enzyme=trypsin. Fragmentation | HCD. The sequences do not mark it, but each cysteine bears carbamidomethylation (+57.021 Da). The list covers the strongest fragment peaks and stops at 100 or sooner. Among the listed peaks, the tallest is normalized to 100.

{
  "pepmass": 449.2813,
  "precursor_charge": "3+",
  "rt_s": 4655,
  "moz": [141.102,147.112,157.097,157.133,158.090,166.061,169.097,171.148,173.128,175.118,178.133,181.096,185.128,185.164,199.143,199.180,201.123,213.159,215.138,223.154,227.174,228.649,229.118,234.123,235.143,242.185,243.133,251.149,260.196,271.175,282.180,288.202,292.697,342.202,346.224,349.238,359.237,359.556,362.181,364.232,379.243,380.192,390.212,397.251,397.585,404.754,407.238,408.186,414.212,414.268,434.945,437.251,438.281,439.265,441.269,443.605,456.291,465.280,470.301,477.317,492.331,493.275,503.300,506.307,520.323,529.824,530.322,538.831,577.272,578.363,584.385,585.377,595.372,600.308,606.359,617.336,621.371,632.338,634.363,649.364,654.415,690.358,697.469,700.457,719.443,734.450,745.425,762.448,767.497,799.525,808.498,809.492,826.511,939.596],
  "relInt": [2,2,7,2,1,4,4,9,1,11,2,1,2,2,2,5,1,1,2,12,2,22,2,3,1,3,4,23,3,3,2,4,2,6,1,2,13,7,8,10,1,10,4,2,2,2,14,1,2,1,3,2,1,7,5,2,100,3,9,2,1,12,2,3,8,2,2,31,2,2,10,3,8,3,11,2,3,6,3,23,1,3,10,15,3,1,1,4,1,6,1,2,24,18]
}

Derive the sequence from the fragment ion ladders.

The precursor has m/z 449.2813 and charge 3+, which gives a neutral mass of 1344.822 Da.

y ions: C-terminus first, starting mass water plus a proton (19.018):
y1 175.118: +156.100 = R
y2 288.202: +113.084 = L/I
y3 359.237: +71.035 = A
y4 456.291: +97.054 = P
y5 584.385: +128.094 = K
y6 697.469: +113.084 = L/I
y7 826.511: +129.042 = E
y8 939.596: +113.085 = L/I
Subtracting the last y ion from MH+: 406.23 = a gap of unknown composition

The b series is read from the N-terminus and starts from a proton (1.007):
b 157.097: +156.090 = a gap that fits R, or G + V (order open)
b 407.238: +250.141 = a gap that fits H + L/I (order open)
b 520.323: +113.085 = L/I
b 649.364: +129.041 = E
b 762.448: +113.084 = L/I

What the steps support is {156.090}{250.141}LELKPALR; they leave the rest open. Leu and Ile weigh the same, so both are written L.

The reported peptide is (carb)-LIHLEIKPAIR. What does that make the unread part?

Gap 156.090 -> (carb)-L (156.090)
Gap 250.141 -> IH (250.143)
The peptide's calculated mass is 1344.824 Da.

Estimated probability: 99%
Matched peaks:
141.102 → int PA-CO
157.097 → b1
157.133 → int AI-CO
158.090 → y1-NH3
169.097 → int PA
175.118 → y1
185.128 → int AI
215.138 → int LE-CO
223.154 → int IH-CO
228.649 → y4^2
242.185 → a2
243.133 → int LE
251.149 → int IH
271.175 → y2-NH3
282.180 → int PAI
288.202 → y2
292.697 → y5^2
349.238 → y6^2
359.237 → y3
359.556 → y9^3
362.181 → int HLE-H2O
364.232 → int IHL
379.243 → a3
380.192 → int HLE
397.251 → y10^3
397.585 → y10^3 isotope
404.754 → y7-H2O^2
407.238 → b3
438.281 → y4-H2O
439.265 → y4-NH3
443.605 → prec-NH3^3
456.291 → y4
470.301 → y8^2
492.331 → a4
493.275 → int IHLE
520.323 → b4
529.824 → b9^2
530.322 → y9-NH3^2
538.831 → y9^2
584.385 → y5
595.372 → y10^2
621.371 → a5
649.364 → b5
697.469 → y6
734.450 → a6
762.448 → b6
808.498 → y7-H2O
809.492 → y7-NH3
826.511 → y7
939.596 → y8